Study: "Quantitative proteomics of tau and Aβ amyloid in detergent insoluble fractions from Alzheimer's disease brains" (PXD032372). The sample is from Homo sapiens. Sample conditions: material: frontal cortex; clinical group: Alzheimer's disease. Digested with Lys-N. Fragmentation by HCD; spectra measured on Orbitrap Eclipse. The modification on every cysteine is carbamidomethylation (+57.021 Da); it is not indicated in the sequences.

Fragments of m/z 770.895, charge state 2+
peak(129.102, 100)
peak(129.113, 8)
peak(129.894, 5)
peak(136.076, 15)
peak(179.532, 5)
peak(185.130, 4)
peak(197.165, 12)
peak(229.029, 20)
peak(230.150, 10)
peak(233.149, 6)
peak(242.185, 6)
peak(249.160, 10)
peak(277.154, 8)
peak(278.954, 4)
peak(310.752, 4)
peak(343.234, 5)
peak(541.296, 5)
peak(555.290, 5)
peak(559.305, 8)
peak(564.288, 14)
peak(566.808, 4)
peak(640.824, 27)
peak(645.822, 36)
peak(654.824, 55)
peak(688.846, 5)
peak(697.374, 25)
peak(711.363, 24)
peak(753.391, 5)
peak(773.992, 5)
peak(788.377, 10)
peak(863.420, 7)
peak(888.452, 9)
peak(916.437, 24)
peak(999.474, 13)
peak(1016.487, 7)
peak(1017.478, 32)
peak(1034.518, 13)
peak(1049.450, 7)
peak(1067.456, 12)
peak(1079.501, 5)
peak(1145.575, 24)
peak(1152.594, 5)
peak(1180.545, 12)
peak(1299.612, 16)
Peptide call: KITSEGGDGATKYIT, near certain
PTMs: none
Elemental formula: C66H109N17O25
Backbone bonds with an ion: 9 of 14
Source protein: Neurofilament medium polypeptide (NEFM, P07197)
Measured neutral mass: 1539.775 Da
Residues whose order the peaks leave open: K1-I2, S4-E5, G6-D8, G9-A10
Peak assignments: 233.149 = y2, 1299.612 = y13, 242.185 = b2, 343.234 = b3, 559.305 = b5, 788.377 = b8, 916.437 = b10, 1017.478 = b11, 1145.575 = b12, 654.824 = b13^2+, 711.363 = b14^2+, 1180.545 = y12-H2O, 541.296 = b5-H2O, 999.474 = b11-H2O, 564.288 = b12-H2O^2+, 645.822 = b13-H2O^2+, 230.150 = internal TK, 249.160 = internal YI-CO, 277.154 = internal YI, 136.076 = imm. Y